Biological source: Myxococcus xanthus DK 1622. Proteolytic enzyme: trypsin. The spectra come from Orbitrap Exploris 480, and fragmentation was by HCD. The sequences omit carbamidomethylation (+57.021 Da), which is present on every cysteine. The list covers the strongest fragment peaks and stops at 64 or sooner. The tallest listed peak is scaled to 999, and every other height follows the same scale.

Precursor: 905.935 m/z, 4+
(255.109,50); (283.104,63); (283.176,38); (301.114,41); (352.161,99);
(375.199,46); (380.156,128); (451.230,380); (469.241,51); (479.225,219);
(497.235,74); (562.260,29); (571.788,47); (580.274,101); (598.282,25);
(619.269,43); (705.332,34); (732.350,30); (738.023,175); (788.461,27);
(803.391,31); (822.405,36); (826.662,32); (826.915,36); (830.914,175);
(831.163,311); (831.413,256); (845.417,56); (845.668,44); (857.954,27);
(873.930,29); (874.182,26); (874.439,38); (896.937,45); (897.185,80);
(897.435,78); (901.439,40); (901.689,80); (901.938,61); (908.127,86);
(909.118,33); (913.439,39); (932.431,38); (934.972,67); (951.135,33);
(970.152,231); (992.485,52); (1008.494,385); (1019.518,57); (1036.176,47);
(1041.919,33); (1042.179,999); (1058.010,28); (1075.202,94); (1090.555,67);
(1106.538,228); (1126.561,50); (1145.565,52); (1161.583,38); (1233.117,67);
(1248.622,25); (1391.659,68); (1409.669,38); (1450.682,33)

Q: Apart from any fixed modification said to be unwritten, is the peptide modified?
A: No, nothing to report.

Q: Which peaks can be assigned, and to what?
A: y29(3+) (1042.179); y28(3+) (1008.494); y27(3+) (970.152); y20(2+) (1106.538); b6-18 (479.225); y20(3+) (738.023); b5-18 (380.156); b7-18 (580.274); y30(3+) (1075.202); y25(3+) (908.127); precursor-17(4+) (901.689); b6 (497.235); b15-18 (1391.659); y23(2+) (1233.117); y17(2+) (934.972); b4-18 (283.104); precursor-17(4+) isotope (901.938); y18(2+) (992.485); y33(3+) (1145.565); a6 (469.241); y32(3+) (1126.561); y10(2+) (571.788); y3 (375.199); y5 (619.269); b4 (301.114); precursor-18(4+) (901.439); y8 (932.431); y24(3+) (874.439); b15 (1409.669); y23(3+) (822.405); b15(2+) (705.332); y26(3+) (951.135); y7 (803.391); y6 (732.350); y19(2+) (1058.010); b7 (598.282)

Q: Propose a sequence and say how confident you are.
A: EGGGPVTDGETRPGVPMDESTRPGVPIEALEDEAR - very strong